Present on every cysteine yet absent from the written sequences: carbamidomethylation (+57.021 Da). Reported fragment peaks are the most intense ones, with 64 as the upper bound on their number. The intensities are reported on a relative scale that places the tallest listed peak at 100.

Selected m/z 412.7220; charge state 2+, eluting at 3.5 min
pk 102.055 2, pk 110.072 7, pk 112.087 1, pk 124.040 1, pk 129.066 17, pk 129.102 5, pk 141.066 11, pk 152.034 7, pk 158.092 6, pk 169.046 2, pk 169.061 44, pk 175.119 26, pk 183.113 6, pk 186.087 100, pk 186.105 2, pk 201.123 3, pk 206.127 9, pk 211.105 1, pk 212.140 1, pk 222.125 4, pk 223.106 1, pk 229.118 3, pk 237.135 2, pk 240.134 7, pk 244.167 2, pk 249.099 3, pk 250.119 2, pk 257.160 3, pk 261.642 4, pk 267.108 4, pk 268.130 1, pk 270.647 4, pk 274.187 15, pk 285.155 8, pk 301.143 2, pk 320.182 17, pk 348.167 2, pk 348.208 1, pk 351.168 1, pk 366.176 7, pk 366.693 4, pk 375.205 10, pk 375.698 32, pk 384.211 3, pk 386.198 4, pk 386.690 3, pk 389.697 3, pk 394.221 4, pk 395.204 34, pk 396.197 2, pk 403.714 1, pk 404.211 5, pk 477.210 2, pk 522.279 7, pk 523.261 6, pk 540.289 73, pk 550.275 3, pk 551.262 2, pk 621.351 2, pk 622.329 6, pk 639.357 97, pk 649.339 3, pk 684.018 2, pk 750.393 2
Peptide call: GQVEHVR
Assignment confidence: 99%
Other possibilities: none
PTMs: none
Elemental formula: C34H57N13O11
Monoisotopic mass: 823.4300 Da
Intensity explained: 78%
Backbone bonds with an ion: 5 of 6
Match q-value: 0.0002
Order not fixed by the main ion series: E4-H5
Ion assignments: y1+ 175.119 | y2+ 274.187 | y4+ 540.289 | y4++ 270.647 | y5+ 639.357 | y5++ 320.182 | y6++ 384.211 | b2+ 186.087 | b3+ 285.155 | b5+ 551.262 | y3-NH3+ 394.221 | y4-H2O+ 522.279 | y4-NH3+ 523.261 | y4-H2O++ 261.642 | y5-H2O+ 621.351 | y5-NH3+ 622.329 | y6-NH3+ 750.393 | y6-H2O++ 375.205 | y6-NH3++ 375.698 | b2-NH3+ 169.061 | b3-NH3+ 268.130 | a2+ 158.092 | a3+ 257.160 | prec-H2O++ 403.714 | prec-NH3++ 404.211 | internal VE-CO 201.123 | internal VE-H2O 211.105 | internal VE 229.118 | internal HV 237.135 | internal EH-H2O 249.099 | internal EH 267.108 | internal VEH-H2O 348.167 | internal VEH 366.176 | imm. E 102.055 | imm. H 110.072 | imm. R-NH3 112.087

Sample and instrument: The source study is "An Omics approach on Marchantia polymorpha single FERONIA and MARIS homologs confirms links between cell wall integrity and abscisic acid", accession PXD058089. Organism(s): Marchantia polymorpha. Sample conditions: run type: fraction series; material: thallus with rhizoids; pooled conditions: Tak-1, Tak-2, Mpfer-1, Mpmri-1; extract: strong cation exchange fractionation; fraction: SCX fraction 8. The digestion used trypsin. The measurements used Q Exactive Plus as the mass spectrometer and HCD for fragmentation.